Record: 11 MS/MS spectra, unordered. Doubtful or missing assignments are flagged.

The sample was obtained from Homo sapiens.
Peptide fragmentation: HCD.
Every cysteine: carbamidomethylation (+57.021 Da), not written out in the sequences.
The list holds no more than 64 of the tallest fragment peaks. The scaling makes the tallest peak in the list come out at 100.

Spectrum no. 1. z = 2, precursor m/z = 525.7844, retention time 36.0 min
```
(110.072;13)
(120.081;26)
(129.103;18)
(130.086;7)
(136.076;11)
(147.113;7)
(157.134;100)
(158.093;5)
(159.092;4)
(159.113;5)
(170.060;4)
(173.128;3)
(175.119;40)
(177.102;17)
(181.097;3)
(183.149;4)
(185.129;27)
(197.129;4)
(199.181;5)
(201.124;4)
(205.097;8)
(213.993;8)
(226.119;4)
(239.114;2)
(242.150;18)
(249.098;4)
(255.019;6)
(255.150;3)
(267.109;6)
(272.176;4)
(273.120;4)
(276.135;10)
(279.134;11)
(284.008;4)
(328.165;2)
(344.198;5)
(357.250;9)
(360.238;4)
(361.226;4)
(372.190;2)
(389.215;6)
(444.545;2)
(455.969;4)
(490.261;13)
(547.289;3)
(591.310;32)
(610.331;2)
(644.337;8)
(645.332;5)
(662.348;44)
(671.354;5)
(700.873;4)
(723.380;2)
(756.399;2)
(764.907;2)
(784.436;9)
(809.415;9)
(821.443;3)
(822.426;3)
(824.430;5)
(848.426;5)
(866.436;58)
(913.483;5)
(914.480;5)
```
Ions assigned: 175.119 -> y1, 490.261 -> y4, 591.310 -> y5, 809.415 -> y7, 866.436 -> y8, 185.129 -> b2, 242.150 -> b3, 389.215 -> b4, 662.348 -> b7, 158.093 -> y1-NH3, 273.120 -> y2-NH3, 372.190 -> y3-NH3, 848.426 -> y8-H2O, 644.337 -> b7-H2O, 157.134 -> a2, 361.226 -> a4, 173.128 -> internal TV-CO, 177.102 -> internal GF-CO, 201.124 -> internal TV, 205.097 -> internal GF, 276.135 -> internal GFA, 120.081 -> imm. F
Candidate: AIGFATTVDR (99%)
Chemical formula: C46H75N13O15
Share of listed intensity explained: 67%
From protein: E3 ubiquitin-protein ligase UBR2 (UBR2, Q8IWV8)

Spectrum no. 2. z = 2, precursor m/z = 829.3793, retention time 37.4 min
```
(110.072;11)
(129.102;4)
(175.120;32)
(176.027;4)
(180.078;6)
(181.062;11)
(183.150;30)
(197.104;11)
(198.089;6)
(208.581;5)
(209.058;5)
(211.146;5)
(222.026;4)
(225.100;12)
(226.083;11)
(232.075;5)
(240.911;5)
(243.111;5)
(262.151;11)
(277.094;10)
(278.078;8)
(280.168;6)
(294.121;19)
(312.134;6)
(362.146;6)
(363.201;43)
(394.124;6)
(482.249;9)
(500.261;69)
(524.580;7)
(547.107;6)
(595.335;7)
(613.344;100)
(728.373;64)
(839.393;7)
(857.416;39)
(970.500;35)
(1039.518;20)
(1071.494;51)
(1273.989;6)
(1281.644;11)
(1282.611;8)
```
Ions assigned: 175.120 -> y1, 262.151 -> y2, 363.201 -> y3, 500.261 -> y4, 613.344 -> y5, 728.373 -> y6, 857.416 -> y7, 970.500 -> y8, 482.249 -> y4-H2O, 595.335 -> y5-H2O, 183.150 -> internal PI-CO, 211.146 -> internal PI, 110.072 -> imm. H
Candidate: (carb)-NCPICLEDIHTSR (99%)
Chemical formula: C66H108N22O24S2
Share of listed intensity explained: 62%
From protein: RING finger and CHY zinc finger domain-containing protein 1 (RCHY1, Q96PM5)

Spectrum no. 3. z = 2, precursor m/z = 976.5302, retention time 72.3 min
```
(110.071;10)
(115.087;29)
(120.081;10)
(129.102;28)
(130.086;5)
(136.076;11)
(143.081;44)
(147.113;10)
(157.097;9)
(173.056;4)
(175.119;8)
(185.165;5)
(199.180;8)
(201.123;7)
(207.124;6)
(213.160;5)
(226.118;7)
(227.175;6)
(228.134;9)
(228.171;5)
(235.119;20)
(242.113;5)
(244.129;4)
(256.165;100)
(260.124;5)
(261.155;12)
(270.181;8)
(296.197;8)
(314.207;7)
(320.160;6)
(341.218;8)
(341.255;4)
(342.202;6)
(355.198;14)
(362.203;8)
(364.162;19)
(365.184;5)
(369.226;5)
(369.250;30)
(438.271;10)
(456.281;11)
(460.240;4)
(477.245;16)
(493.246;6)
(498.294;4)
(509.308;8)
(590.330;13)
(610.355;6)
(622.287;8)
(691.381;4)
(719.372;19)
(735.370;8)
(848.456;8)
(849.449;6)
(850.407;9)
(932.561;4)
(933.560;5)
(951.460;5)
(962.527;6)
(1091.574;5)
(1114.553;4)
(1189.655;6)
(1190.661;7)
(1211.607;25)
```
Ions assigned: 147.113 -> y1, 261.155 -> y2, 362.203 -> y3, 493.246 -> y4, 622.287 -> y5, 735.370 -> y6, 848.456 -> y7, 1114.553 -> y9, 1211.607 -> y10, 143.081 -> b1, 256.165 -> b2, 369.250 -> b3, 456.281 -> b4, 129.102 -> y1-H2O, 130.086 -> y1-NH3, 244.129 -> y2-NH3, 438.271 -> b4-H2O, 509.308 -> b5-H2O, 610.355 -> b6-H2O, 115.087 -> a1, 228.171 -> a2, 341.255 -> a3, 199.180 -> internal LI-CO, 201.123 -> internal IS, 207.124 -> internal PH-CO, 227.175 -> internal LI, 235.119 -> internal PH, 242.113 -> internal SAT-H2O, 260.124 -> internal SAT, 296.197 -> internal LIS-H2O, 314.207 -> internal LIS, 364.162 -> internal PHE, 477.245 -> internal LPHE, 590.330 -> internal PHEIL, 719.372 -> internal PHEILE, 110.071 -> imm. H
Candidate: (carb)-VLISATLPHEILEMTNK (99%)
Chemical formula: C86H146N22O27S
Share of listed intensity explained: 74%
From protein: Eukaryotic initiation factor 4A-III (EIF4A3, P38919)

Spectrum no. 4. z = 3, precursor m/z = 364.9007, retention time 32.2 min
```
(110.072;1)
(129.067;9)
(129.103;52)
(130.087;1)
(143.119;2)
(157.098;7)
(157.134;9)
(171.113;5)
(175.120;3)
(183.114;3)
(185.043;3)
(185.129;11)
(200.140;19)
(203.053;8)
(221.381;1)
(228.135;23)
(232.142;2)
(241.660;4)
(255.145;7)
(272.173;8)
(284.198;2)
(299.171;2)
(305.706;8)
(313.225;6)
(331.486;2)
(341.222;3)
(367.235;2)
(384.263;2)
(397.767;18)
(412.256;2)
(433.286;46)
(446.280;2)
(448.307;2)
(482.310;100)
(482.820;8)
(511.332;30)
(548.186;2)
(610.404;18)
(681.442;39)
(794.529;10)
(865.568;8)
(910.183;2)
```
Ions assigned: 175.120 -> y1, 272.173 -> y2, 482.310 -> y4, 241.660 -> y4++, 610.404 -> y5, 305.706 -> y5++, 681.442 -> y6, 341.222 -> y6++, 794.529 -> y7, 397.767 -> y7++, 865.568 -> y8, 433.286 -> y8++, 482.820 -> y9++, 511.332 -> y10++, 129.067 -> b2, 228.135 -> b3, 299.171 -> b4, 412.256 -> b5, 255.145 -> y2-NH3, 200.140 -> a3, 384.263 -> a5, 129.103 -> internal GV-CO, 143.119 -> internal VA-CO, 157.098 -> internal GV, 157.134 -> internal AL-CO, 171.113 -> internal VA, 185.129 -> internal AL, 284.198 -> internal VAL, 313.225 -> internal LAK
Candidate: AGVALAKPLPR (99%)
Chemical formula: C50H89N15O12
Share of listed intensity explained: 94%
From protein: Mitogen-activated protein kinase kinase kinase 14 (MAP3K14, Q99558)

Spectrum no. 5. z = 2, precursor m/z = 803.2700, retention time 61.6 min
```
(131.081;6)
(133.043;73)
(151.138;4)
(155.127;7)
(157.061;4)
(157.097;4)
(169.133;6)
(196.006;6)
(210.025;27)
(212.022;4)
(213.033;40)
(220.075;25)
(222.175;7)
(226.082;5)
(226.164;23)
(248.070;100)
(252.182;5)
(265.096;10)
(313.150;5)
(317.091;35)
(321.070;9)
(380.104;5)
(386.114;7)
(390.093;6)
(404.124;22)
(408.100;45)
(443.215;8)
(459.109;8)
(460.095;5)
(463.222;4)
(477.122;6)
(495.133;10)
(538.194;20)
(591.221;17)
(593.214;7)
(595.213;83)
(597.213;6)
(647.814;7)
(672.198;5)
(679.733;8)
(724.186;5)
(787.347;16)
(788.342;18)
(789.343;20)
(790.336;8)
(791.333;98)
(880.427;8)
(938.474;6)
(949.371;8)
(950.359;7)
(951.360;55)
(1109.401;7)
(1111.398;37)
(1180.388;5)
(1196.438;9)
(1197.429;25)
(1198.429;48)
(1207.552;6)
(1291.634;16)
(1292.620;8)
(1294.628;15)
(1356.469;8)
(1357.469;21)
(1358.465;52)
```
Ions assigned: 791.333 -> y7, 951.360 -> y8, 1111.398 -> y9, 1198.429 -> y10, 1358.465 -> y11, 679.733 -> y11++, 248.070 -> b2, 408.100 -> b3, 495.133 -> b4, 591.221 -> y10-NH3++, 390.093 -> b3-H2O, 477.122 -> b4-H2O, 220.075 -> a2, 380.104 -> a3, 133.043 -> imm. C(cam)
Candidate: SCCSCCPVGCAKC (90%)
Chemical formula: C57H96N20O22S6
Share of listed intensity explained: 49%

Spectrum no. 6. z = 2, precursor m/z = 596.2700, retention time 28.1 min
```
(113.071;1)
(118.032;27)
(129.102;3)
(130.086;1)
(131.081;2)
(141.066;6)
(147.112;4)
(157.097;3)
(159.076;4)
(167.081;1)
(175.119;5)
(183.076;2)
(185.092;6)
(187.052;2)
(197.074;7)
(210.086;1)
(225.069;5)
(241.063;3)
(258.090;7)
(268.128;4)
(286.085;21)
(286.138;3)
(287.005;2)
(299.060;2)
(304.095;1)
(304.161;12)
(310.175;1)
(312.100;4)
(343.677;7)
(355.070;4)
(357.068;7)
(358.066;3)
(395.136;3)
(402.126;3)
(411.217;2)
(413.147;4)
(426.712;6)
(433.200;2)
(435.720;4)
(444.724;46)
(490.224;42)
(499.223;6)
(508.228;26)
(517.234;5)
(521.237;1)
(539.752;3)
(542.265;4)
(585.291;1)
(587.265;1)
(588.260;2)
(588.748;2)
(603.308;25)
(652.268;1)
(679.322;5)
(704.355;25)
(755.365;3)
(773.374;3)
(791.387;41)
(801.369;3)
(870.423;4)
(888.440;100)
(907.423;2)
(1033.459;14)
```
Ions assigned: 175.119 -> y1, 304.161 -> y2, 433.200 -> y3, 490.224 -> y4, 603.308 -> y5, 704.355 -> y6, 791.387 -> y7, 888.440 -> y8, 444.724 -> y8++, 304.095 -> b2, 343.677 -> y6-H2O++, 773.374 -> y7-H2O, 870.423 -> y8-H2O, 435.720 -> y8-H2O++, 286.085 -> b2-H2O, 587.265 -> precursor-H2O++, 157.097 -> internal PS-CO, 167.081 -> internal PS-H2O, 185.092 -> internal PS, 258.090 -> internal CP, 268.128 -> internal PST-H2O, 286.138 -> internal PST, 585.291 -> internal PSTLGE
Candidate: (ac)-TCPSTLGEER (99%)
Chemical formula: C47H78N14O20S
Share of listed intensity explained: 66%
From protein: Probable thioesterase PNKD (PNKD, Q8N490)

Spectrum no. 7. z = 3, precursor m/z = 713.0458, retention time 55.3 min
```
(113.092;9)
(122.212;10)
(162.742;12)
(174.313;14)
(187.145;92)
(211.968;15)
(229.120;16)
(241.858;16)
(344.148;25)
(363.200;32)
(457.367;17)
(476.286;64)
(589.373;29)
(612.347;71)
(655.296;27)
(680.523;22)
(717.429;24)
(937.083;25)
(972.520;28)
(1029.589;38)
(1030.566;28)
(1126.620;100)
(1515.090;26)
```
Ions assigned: 363.200 -> y3, 476.286 -> y4, 589.373 -> y5, 717.429 -> y6, 1029.589 -> y10, 1126.620 -> y11, 612.347 -> y12++, 229.120 -> internal DL, 344.148 -> internal DLD
Candidate: LQSEDLDLPPGGPTQIISTR (90%)
Chemical formula: C92H153N25O33
Share of listed intensity explained: 54%
From protein: Endonuclease/exonuclease/phosphatase family domain-containing protein 1 (EEPD1, Q7L9B9)

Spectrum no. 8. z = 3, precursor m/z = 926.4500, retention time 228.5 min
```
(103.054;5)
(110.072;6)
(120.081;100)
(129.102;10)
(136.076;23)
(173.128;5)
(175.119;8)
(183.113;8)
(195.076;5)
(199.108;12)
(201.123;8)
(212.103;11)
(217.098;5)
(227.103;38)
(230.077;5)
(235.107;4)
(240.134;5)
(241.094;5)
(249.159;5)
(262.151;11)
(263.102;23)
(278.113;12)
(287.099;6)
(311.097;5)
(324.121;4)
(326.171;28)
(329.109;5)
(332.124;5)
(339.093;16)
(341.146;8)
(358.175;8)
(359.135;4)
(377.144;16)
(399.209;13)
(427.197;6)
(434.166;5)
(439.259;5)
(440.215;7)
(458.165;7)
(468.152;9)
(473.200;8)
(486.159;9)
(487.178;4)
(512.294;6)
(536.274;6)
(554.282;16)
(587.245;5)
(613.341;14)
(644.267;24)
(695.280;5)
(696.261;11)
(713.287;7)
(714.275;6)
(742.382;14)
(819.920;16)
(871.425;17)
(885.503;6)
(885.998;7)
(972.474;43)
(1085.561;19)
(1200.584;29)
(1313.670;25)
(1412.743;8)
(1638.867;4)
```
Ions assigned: 175.119 -> y1, 262.151 -> y2, 399.209 -> y3, 512.294 -> y4, 613.341 -> y5, 742.382 -> y6, 871.425 -> y7, 972.474 -> y8, 1085.561 -> y9, 1200.584 -> y10, 1313.670 -> y11, 1412.743 -> y12, 819.920 -> y14++, 358.175 -> b3-NH3, 473.200 -> b4-NH3, 587.245 -> b5-NH3, 644.267 -> b6-NH3, 173.128 -> internal SI-CO, 183.113 -> internal SI-H2O, 199.108 -> internal PE-CO, 201.123 -> internal SI, 212.103 -> internal NP, 227.103 -> internal PE, 230.077 -> internal DN, 235.107 -> internal FD-CO, 263.102 -> internal FD, 278.113 -> internal YN, 287.099 -> internal DNG, 326.171 -> internal PEV, 341.146 -> internal NPE, 377.144 -> internal FDN, 434.166 -> internal FDNG, 440.215 -> internal NPEV, 554.282 -> internal PEVLD, 110.072 -> imm. H, 120.081 -> imm. F, 136.076 -> imm. Y
Candidate: QVFDNGSIYNPEVLDITEETLHSR isolated at M+1 (30%); or QVFDNGSIYN(deam)PEVLDITEETLHSR (20%); or Q(deam)VFDNGSIYNPEVLDITEETLHSR (20%); or QVFDN(deam)GSIYNPEVLDITEETLHSR (20%)
From protein: Large ribosomal subunit protein uL10 (RPLP0, P05388)

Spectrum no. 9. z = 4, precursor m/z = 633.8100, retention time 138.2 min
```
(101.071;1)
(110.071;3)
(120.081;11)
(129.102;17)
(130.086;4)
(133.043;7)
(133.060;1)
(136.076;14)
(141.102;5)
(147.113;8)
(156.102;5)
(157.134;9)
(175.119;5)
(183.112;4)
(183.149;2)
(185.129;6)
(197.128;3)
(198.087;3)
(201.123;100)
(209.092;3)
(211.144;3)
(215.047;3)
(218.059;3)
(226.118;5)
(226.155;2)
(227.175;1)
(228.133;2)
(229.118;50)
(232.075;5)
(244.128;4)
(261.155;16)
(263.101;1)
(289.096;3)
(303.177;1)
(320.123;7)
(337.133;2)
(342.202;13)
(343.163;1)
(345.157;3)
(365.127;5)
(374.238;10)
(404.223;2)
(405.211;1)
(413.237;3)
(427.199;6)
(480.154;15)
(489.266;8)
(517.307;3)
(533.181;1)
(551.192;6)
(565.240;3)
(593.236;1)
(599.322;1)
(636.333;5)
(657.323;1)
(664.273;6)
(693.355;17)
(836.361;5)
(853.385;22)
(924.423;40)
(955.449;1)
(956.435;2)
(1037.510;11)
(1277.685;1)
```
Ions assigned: 147.113 -> y1, 261.155 -> y2, 374.238 -> y3, 489.266 -> y4, 636.333 -> y5, 693.355 -> y6, 853.385 -> y7, 427.199 -> y7++, 924.423 -> y8, 1037.510 -> y9, 129.102 -> y1-H2O, 130.086 -> y1-NH3, 244.128 -> y2-NH3, 836.361 -> y7-NH3, 289.096 -> internal ACG, 320.123 -> internal GFD, 342.202 -> internal DII, 343.163 -> internal VEN, 345.157 -> internal IAC, 365.127 -> internal CGF, 413.237 -> internal DIIA, 480.154 -> internal CGFD, 101.071 -> imm. Q, 120.081 -> imm. F, 133.043 -> imm. C(cam), 136.076 -> imm. Y
Candidate: (ac)-QAYSYAVENAKDIIACGFDINK (90%)
Chemical formula: C112H170N28O37S
Share of listed intensity explained: 50%
From protein: Tryptophan--tRNA ligase, cytoplasmic (WARS1, P23381)

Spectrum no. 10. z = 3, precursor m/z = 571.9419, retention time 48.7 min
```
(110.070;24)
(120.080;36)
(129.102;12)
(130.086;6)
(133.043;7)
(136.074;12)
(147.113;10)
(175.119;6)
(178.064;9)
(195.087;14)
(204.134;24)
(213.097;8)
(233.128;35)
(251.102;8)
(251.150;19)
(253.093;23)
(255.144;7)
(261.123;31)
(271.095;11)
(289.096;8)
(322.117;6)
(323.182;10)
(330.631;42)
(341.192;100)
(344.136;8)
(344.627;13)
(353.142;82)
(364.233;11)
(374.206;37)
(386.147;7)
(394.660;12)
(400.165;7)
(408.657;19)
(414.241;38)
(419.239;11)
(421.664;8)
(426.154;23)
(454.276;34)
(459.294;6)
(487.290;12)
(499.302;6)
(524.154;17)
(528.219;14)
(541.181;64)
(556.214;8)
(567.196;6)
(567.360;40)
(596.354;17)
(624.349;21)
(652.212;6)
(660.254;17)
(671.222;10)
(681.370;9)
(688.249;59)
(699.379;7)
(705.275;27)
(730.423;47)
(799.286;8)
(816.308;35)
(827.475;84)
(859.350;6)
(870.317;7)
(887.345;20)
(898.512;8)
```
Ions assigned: 147.113 -> y1, 204.134 -> y2, 341.192 -> y3, 454.276 -> y4, 567.360 -> y5, 730.423 -> y6, 827.475 -> y7, 414.241 -> y7++, 898.512 -> y8, 289.096 -> b2, 426.154 -> b3, 541.181 -> b4, 271.095 -> b4++, 688.249 -> b5, 344.627 -> b5++, 816.308 -> b6, 408.657 -> b6++, 887.345 -> b7, 129.102 -> y1-H2O, 130.086 -> y1-NH3, 323.182 -> y3-H2O, 524.154 -> b4-NH3, 671.222 -> b5-NH3, 799.286 -> b6-NH3, 870.317 -> b7-NH3, 133.043 -> a1, 660.254 -> a5, 859.350 -> a7, 195.087 -> internal HG, 233.128 -> internal PY-CO, 251.150 -> internal LH, 253.093 -> internal HD, 261.123 -> internal PY, 364.233 -> internal LLH, 374.206 -> internal PYL, 487.290 -> internal PYLL, 528.219 -> internal QHDF, 624.349 -> internal PYLLH, 681.370 -> internal PYLLHG, 110.070 -> imm. H, 120.080 -> imm. F, 136.074 -> imm. Y
Candidate: CQHDFQAPYLLHGK (99%)
Chemical formula: C77H112N22O21S
Share of listed intensity explained: 77%
From protein: MICOS complex subunit MIC10 (MICOS10, Q5TGZ0)

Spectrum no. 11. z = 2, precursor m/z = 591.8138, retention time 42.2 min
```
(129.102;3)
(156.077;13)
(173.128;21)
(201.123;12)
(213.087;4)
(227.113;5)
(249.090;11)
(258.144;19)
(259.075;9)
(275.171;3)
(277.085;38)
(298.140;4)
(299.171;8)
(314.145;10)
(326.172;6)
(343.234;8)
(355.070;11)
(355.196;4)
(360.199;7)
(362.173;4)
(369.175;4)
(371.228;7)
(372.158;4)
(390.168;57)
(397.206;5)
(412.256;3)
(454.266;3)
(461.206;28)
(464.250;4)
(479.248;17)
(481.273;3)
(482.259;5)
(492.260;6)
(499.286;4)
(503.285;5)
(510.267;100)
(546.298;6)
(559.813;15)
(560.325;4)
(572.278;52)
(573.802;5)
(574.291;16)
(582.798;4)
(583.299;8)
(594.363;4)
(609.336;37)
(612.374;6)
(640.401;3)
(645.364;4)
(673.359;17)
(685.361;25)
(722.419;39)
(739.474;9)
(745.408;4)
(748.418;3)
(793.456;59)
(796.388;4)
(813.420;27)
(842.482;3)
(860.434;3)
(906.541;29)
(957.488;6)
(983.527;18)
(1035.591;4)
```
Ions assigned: 156.077 -> y1, 227.113 -> y2, 314.145 -> y3, 510.267 -> y5, 609.336 -> y6, 722.419 -> y7, 793.456 -> y8, 906.541 -> y9, 1035.591 -> y10, 277.085 -> b2, 390.168 -> b3, 461.206 -> b4, 574.291 -> b5, 673.359 -> b6, 492.260 -> y5-H2O, 213.087 -> b2-CH4SO, 259.075 -> b2-H2O, 326.172 -> b3-CH4SO, 372.158 -> b3-H2O, 397.206 -> b4-CH4SO, 249.090 -> a2, 362.173 -> a3, 546.298 -> a5, 645.364 -> a6, 559.813 -> precursor-CH4SO++, 583.299 -> precursor-NH3++, 258.144 -> internal VSA, 355.196 -> internal PVSA
Candidate: M(ox)ELALVPVSAH (99%)
Chemical formula: C52H87N13O16S
Share of listed intensity explained: 64%
From protein: Advillin (AVIL, O75366)